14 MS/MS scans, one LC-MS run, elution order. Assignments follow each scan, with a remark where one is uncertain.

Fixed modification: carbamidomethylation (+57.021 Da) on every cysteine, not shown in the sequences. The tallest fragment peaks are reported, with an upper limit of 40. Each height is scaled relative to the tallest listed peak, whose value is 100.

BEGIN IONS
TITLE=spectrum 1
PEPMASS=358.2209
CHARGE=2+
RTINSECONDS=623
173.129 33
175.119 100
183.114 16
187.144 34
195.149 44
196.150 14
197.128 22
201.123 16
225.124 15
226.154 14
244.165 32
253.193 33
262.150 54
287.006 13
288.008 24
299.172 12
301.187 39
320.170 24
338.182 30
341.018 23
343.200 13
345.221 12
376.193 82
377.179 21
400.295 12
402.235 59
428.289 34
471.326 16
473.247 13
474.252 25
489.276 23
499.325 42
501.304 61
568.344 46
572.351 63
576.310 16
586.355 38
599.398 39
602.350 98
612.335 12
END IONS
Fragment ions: 244.17 [y2], 301.19 [y3], 402.24 [y4], 501.30 [y5], 602.35 [y6], 226.15 [y2-H2O], 197.13 [b2-H2O], 187.14 [a2]
Peptide matches:
1. LTVTGPK (fairly high)
Measured neutral mass: 714.427 Da

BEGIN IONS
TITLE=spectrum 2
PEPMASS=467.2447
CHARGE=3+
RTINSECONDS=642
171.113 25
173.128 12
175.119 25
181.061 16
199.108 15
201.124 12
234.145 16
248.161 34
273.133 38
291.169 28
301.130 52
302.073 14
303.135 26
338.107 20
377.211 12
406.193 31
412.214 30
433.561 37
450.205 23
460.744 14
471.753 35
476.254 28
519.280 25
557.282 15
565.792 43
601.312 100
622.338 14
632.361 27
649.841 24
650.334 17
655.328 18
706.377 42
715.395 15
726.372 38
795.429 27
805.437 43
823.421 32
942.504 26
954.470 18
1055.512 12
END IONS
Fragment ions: 248.16 [y2], 476.25 [y4], 565.79 [y10++], 601.31 [y11++], 649.84 [y12++], 433.56 [y12+++], 199.11 [b2], 557.28 [y10-NH3++], 171.11 [a2]
Peptide matches:
1. TPAQMRPAAPMTK (fairly high)
From protein: IQ domain-containing protein N (IQCN, A0A8U0S9D6); Measured neutral mass: 1398.712 Da

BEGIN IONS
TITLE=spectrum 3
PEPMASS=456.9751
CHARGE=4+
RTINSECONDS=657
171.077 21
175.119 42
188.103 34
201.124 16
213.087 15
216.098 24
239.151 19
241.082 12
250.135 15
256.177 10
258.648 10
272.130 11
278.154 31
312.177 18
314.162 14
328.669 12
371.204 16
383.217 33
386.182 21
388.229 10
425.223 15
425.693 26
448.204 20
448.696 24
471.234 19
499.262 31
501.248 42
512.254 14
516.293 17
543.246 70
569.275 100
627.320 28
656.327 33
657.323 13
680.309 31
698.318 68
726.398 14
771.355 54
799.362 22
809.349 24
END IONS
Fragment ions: 175.12 [y1], 312.18 [y2], 383.22 [y3], 543.25 [y4], 656.33 [y5], 328.67 [y5++], 771.36 [y6], 386.18 [y6++], 256.18 [b2], 371.20 [b3], 499.26 [b4], 250.14 [b4++], 627.32 [b5], 314.16 [b5++], 239.15 [b2-NH3]
Peptide matches:
1. VRDQQQEGLDLCAHR (high)
Measured neutral mass: 1823.871 Da
Probably mixed in: NTEGSFMK (2+), giving 216.10 [b2], 278.15 [y2], 425.22 [y3], 512.25 [y4], 569.28 [y5], 698.32 [y6], 799.36 [y7]

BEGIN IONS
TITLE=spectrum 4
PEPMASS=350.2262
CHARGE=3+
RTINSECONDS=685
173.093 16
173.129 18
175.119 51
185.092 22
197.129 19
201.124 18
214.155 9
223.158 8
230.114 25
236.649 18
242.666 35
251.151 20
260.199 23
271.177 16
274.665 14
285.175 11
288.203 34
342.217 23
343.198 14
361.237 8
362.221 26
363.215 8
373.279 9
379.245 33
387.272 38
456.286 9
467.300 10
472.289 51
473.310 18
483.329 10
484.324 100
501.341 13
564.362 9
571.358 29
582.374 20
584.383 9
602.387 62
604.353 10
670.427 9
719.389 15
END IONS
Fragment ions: 175.12 [y1], 288.20 [y2], 387.27 [y3], 484.32 [y4], 242.67 [y4++], 571.36 [y5], 670.43 [y6], 379.25 [b3], 271.18 [y2-NH3], 467.30 [y4-NH3], 361.24 [b3-H2O], 362.22 [b3-NH3], 274.67 [b5-NH3++], 185.09 [int SP], 197.13 [int PV], 223.16 [int LH-CO], 251.15 [int LH]
Peptide matches:
1. KLHVSPVLR (high)
From protein: Inactive serine protease 54 (PRSS54, A0A8U0TB70); Measured neutral mass: 1047.657 Da

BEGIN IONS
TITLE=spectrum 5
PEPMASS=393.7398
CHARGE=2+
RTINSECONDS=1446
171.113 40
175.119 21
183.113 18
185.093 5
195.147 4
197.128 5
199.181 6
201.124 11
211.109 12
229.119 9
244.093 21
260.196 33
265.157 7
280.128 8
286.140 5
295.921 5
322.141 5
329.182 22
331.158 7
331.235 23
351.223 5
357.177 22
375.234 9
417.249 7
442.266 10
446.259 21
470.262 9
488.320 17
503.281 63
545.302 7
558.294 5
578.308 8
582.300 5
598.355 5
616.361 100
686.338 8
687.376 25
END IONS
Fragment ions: -
Peptide matches: no peptide assigned
Measured neutral mass: 785.465 Da

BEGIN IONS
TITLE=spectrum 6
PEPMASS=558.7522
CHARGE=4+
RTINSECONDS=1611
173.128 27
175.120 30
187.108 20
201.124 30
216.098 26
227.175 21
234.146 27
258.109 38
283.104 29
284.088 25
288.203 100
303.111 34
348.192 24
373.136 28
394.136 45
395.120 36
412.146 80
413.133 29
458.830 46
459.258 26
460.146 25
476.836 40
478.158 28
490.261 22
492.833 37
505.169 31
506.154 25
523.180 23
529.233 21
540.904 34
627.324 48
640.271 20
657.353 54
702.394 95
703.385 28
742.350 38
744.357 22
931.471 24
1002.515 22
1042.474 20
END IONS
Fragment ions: 175.12 [y1], 288.20 [y2], 490.26 [y4], 627.32 [y5], 742.35 [y6], 1042.47 [y8], 216.10 [b2]
Peptide matches:
1. SQQERDPWYNWDHSDLR (fairly high)
Measured neutral mass: 2230.980 Da

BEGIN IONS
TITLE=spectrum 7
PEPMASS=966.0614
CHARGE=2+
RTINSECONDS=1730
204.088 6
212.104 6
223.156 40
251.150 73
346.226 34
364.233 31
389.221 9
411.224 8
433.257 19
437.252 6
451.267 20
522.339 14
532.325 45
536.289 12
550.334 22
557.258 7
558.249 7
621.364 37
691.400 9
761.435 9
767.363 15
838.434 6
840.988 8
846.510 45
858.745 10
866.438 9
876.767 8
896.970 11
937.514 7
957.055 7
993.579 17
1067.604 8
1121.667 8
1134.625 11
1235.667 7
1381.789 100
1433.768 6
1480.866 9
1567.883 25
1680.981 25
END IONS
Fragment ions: 411.22 [y3], 621.36 [y5], 846.51 [y7], 993.58 [y8], 1121.67 [y9], 1381.79 [y11], 691.40 [y11++], 1480.87 [y12], 1567.88 [y13], 1680.98 [y14], 840.99 [y14++], 251.15 [b2], 364.23 [b3], 451.27 [b4], 550.33 [b5], 346.23 [b3-H2O], 433.26 [b4-H2O], 532.33 [b5-H2O], 1067.60 [b9-H2O], 223.16 [a2], 522.34 [a5], 957.06 [prec-H2O++], 389.22 [int PYK], 536.29 [int PYKF], 761.44 [int PYKFPK]
Peptide matches:
1. HLISVPYKFPKPLYTK (high)
Measured neutral mass: 1930.108 Da

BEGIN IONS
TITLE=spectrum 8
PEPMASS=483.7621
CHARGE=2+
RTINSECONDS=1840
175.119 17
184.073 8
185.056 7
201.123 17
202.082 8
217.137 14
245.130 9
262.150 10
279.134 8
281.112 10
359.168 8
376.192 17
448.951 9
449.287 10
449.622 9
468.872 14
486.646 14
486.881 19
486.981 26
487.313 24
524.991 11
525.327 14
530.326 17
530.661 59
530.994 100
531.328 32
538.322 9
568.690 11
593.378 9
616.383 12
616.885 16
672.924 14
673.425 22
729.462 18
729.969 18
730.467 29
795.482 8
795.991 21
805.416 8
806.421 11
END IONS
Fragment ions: 175.12 [y1], 262.15 [y2], 376.19 [y4], 359.17 [y4-NH3]
Peptide matches:
1. SFRLSGGSR (low)
Measured neutral mass: 965.510 Da

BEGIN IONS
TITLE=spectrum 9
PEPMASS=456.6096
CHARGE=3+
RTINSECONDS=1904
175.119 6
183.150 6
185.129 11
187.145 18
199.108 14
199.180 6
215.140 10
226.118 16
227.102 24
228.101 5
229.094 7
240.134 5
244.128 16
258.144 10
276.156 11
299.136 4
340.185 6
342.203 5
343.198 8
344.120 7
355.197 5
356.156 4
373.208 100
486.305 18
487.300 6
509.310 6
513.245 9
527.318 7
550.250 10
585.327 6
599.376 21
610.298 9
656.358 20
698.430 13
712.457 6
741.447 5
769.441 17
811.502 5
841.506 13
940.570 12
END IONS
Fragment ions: 276.16 [y2], 373.21 [y3], 599.38 [y5], 712.46 [y6], 841.51 [y7], 940.57 [y8], 185.13 [b2], 527.32 [b5], 656.36 [b6], 769.44 [b7], 258.14 [y2-H2O], 355.20 [y3-H2O], 509.31 [b5-H2O], 741.45 [a7], 199.11 [int PE-CO], 227.10 [int PE], 244.13 [int DK], 340.19 [int LPE], 342.20 [int VEL], 343.20 [int DKV]
Peptide matches:
1. ALDKVELLLPEK (high)
Measured neutral mass: 1366.807 Da

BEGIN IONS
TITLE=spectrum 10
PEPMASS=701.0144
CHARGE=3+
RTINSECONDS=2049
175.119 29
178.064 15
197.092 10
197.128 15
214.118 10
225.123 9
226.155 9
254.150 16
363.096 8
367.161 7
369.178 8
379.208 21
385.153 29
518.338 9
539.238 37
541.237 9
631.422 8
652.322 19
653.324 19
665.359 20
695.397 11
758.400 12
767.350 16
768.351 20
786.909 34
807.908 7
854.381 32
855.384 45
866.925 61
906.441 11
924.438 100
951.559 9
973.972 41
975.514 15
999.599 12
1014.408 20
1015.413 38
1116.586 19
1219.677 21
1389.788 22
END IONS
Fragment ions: 175.12 [y1], 1116.59 [y10], 665.36 [y12++], 758.40 [y13++], 786.91 [y14++], 866.93 [y15++], 924.44 [y16++], 973.97 [y17++], 254.15 [b3], 369.18 [b4], 226.16 [a3], 197.13 [int PV]
Peptide matches:
1. GPVDCGWGRPISESLESVR (fairly high)
From protein: Sperm acrosome membrane-associated protein 1 (SPACA1, A0A8U0N595); Measured neutral mass: 2100.021 Da

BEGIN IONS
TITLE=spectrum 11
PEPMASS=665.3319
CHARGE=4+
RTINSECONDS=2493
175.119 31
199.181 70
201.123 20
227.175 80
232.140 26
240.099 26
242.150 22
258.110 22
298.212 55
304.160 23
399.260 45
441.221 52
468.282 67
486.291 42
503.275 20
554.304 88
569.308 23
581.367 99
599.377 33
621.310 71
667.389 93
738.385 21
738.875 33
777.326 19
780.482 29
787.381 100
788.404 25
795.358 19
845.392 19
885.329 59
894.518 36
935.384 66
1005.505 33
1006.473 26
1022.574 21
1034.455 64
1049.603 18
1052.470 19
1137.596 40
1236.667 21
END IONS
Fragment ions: 175.12 [y1], 304.16 [y2], 441.22 [y3], 554.30 [y4], 667.39 [y5], 780.48 [y6], 894.52 [y7], 1022.57 [y8], 1137.60 [y9], 569.31 [y9++], 1236.67 [y10], 258.11 [b2], 1052.47 [b10], 503.28 [y8-NH3++], 738.39 [y12-H2O++], 738.88 [y12-NH3++], 240.10 [b2-H2O], 777.33 [b7-H2O], 935.38 [b9-H2O], 1034.46 [b10-H2O], 199.18 [int II-CO], 227.18 [int II], 242.15 [int LQ]
Peptide matches:
1. EQDGDHITGVLQEVDQNIILHER (high)
Measured neutral mass: 2657.298 Da

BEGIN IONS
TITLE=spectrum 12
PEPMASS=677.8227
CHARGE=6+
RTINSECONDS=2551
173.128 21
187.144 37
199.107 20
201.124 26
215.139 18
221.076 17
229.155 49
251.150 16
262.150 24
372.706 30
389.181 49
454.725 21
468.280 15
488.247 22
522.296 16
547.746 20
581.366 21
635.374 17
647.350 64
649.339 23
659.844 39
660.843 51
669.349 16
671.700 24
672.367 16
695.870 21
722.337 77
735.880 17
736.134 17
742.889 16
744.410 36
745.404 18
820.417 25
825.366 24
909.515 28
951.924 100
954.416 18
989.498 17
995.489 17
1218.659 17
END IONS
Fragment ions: 647.35 [y5], 744.41 [y6], 372.71 [y6++], 454.73 [b8++], 722.34 [b13++]
Peptide matches:
1. KEIDDAVHFATTDPEPALEELGHHIYCDNPPFEVR (low)
Measured neutral mass: 4060.893 Da

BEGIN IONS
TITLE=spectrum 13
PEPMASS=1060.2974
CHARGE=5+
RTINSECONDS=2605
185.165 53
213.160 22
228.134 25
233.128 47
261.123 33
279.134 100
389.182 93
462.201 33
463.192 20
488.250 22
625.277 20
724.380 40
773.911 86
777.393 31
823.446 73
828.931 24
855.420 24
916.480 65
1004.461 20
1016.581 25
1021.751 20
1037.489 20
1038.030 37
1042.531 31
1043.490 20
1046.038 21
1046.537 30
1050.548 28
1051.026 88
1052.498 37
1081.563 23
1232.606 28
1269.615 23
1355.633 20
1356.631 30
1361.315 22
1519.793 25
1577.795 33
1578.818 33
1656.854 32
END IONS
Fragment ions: -
Peptide matches: not identified
Measured neutral mass: 5296.451 Da

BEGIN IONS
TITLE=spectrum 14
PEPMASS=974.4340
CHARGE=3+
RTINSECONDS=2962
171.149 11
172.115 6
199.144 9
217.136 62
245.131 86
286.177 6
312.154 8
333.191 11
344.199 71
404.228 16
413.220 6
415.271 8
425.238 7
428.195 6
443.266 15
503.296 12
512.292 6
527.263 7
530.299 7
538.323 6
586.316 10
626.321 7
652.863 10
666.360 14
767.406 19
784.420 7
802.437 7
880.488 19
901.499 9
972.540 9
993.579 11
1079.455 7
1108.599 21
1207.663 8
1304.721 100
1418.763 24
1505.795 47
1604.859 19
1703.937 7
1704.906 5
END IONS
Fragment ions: 586.32 [y5]
Peptide matches:
1. ILASSCCSSNILGS[Phospho]VNVCGFEPDQVK (very low)
2. RSTY[Phospho]SSQLDQDCLSELPRQHHQR (very low)
3. ILAS[Phospho]SCCSSNILGSVNVCGFEPDQVK (very low)
4. ILASS[Phospho]CCSSNILGSVNVCGFEPDQVK (very low)
Measured neutral mass: 2920.280 Da
Probably mixed in: MIVVSNPVDILTYVAWK (2+), giving 245.13 [b2], 333.19 [y2], 344.20 [b3], 404.23 [y3], 443.27 [b4], 503.30 [y4], 530.30 [b5], 666.36 [y5], 767.41 [y6], 880.49 [y7], 993.58 [y8], 1108.60 [y9], 1304.72 [y11], 1418.76 [y12], 1505.80 [y13], 1604.86 [y14], 1703.94 [y15]

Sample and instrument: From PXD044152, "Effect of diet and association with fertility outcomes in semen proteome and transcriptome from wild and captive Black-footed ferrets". Sample source (organism): Mustela nigripes. Sample conditions: material: semen (pooled by diet group); method: C18 nanoLC 60 min, Orbitrap Exploris 480, data-dependent acquisition. Protease used: trypsin.